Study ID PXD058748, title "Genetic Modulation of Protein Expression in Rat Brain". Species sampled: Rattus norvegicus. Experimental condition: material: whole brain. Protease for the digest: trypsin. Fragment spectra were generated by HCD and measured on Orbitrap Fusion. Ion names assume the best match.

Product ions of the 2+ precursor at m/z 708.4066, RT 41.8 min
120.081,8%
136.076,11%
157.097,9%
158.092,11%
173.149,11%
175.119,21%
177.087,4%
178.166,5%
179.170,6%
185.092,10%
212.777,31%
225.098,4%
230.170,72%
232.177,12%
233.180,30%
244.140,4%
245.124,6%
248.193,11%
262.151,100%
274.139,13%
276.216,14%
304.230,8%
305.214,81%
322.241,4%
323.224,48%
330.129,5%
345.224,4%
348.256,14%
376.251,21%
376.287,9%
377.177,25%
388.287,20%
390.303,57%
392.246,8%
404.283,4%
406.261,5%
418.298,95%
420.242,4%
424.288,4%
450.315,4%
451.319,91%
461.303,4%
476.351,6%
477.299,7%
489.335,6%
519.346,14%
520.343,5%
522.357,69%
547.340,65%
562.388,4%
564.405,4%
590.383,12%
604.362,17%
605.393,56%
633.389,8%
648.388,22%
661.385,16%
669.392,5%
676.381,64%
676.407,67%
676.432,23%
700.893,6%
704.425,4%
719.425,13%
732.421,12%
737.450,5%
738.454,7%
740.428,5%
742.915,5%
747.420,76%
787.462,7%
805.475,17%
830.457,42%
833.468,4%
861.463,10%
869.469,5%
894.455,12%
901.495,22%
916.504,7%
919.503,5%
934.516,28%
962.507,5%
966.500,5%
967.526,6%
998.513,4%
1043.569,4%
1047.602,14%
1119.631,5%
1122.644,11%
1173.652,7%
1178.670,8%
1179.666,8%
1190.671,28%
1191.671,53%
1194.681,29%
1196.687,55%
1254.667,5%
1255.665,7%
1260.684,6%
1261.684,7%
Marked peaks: 305.214 cleaved tag, 330.129 internal EEA, 390.303 a1+, 418.298 b1+, 451.319 y1+, 519.346 a2+, 522.357 y2+, 547.340 b2+, 605.393 y3-CH4SO+, 648.388 a3+, 669.392 y3+, 676.381 b3+, 676.407 precursor-CH4SO++, 676.432 y4-CH4SO+, 719.425 a4+, 740.428 y4+, 747.420 b4+, 805.475 y5-CH4SO+, 830.457 b5-CH4SO+, 869.469 y5+, 894.455 b5+, 901.495 b6-CH4SO+, 934.516 y6-CH4SO+, 998.513 y6+
Best match: (tmtpro)-LEEAM(ox)AK(tmtpro) - almost certain, 99%
Calculated mass: 1414.7987 Da | Share of listed intensity explained: 49% | Cleavages seen: 6 of 6 | Taxon: Rattus norvegicus | Observed mass: 1414.799 Da